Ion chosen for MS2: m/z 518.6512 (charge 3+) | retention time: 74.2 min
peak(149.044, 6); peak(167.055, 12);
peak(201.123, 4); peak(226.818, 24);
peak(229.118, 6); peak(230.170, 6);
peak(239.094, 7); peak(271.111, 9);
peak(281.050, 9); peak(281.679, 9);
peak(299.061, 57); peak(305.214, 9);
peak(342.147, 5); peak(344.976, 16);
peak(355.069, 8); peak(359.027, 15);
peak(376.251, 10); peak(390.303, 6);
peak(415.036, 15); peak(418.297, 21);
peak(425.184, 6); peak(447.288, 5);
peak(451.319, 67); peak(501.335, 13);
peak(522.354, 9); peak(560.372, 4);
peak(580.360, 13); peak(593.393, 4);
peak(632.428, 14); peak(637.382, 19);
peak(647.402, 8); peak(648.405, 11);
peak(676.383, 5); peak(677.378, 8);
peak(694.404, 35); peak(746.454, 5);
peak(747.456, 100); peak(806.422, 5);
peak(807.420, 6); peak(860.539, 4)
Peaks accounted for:
451.319 → y(1)+
580.360 → y(2)+
637.382 → y(3)+
694.404 → y(4)+
418.297 → b(1)+
632.428 → b(3)+
747.456 → b(4)+
860.539 → b(5)+
281.679 → y(2)-H2O++
677.378 → y(4)-NH3+
501.335 → b(2)-H2O+
390.303 → a(1)+
201.123 → internal LD-CO
229.118 → internal LD
305.214 → intact tag
Best hit: (tmtpro)-LTLDLGGEK(tmtpro) 0.99
Share of listed intensity explained: 55%
Cleavages seen: 7 of 8
Measured neutral mass: 1552.932 Da
Stretches of unproven order: T2-L3

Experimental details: Protease used: trypsin. Mass spectrometer used: Orbitrap Fusion Lumos.